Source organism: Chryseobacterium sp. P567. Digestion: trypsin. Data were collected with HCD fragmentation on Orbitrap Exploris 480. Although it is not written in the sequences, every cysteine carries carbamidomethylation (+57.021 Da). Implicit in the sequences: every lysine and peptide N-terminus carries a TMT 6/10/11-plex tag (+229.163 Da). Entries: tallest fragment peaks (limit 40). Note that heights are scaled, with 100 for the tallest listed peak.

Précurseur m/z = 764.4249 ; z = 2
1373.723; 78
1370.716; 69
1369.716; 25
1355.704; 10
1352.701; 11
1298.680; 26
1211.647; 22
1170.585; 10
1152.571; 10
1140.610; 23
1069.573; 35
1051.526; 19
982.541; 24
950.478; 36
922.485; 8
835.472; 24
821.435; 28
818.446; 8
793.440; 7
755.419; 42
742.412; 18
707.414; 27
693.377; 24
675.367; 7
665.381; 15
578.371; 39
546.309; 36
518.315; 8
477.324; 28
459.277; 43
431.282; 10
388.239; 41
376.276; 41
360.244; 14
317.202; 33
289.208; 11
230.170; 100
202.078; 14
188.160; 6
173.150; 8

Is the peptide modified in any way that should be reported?
Negative.

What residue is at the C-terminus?
K (lysine).

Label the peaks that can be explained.
376.276 y1 +K, 477.324 y2 +T, 578.371 y3 +T, 707.414 y4 +E, 835.472 y5 +Q, 982.541 y6 +F, 1069.573 y7 +S, 1140.610 y8 +A, 1211.647 y9 +A, 317.202 b1 +S, 388.239 b2 +A, 459.277 b3 +A, 546.309 b4 +S, 693.377 b5 +F, 821.435 b6 +Q, 950.478 b7 +E, 1051.526 b8 +T, 1152.571 b9 +T, 818.446 y5-NH3, 675.367 b5-H2O, 289.208 a1, 360.244 a2, 431.282 a3, 518.315 a4, 665.381 a5, 793.440 a6, 922.485 a7, 755.419 parent-H2O++, 230.170 intact tag

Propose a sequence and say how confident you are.
SAASFQETTK
Certainty: 99%
Other candidates: none found